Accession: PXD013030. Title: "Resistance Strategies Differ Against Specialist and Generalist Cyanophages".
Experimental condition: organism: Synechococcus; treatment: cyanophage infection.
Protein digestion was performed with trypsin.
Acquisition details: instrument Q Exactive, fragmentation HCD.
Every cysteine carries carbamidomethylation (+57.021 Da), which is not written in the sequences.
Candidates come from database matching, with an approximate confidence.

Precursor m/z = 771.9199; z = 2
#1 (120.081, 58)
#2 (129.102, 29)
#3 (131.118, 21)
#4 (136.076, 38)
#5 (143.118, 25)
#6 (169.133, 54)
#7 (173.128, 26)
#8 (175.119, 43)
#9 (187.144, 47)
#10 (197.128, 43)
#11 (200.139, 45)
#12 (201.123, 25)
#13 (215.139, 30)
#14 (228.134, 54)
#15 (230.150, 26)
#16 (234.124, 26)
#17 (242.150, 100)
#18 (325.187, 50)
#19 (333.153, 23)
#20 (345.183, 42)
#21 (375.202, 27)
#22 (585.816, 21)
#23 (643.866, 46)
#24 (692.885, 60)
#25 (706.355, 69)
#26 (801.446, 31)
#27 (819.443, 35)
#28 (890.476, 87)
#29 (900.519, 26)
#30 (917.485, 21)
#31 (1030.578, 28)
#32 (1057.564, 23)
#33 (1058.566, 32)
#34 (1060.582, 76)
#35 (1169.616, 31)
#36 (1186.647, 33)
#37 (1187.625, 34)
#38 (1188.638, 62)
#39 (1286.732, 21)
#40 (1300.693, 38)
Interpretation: ASPVQGIALGMIETR [0.99]
Modified residues: none
Share of listed intensity explained: 41%
Bond coverage: 7 of 14
Cleavage: one end was not made by the enzyme
Order not fixed by the main ion series: A1-S2, P3-V4, G6-I7, G10-T14
Annotated peaks: 175.119 [y1], 228.134 [a3], 242.150 [internal-GIA], 325.187 [internal-PVQ], 585.816 [y11-H2O++], 692.885 [y13++], 706.355 [y6], 819.443 [y7], 890.476 [y8], 1060.582 [y10], 1188.638 [y11]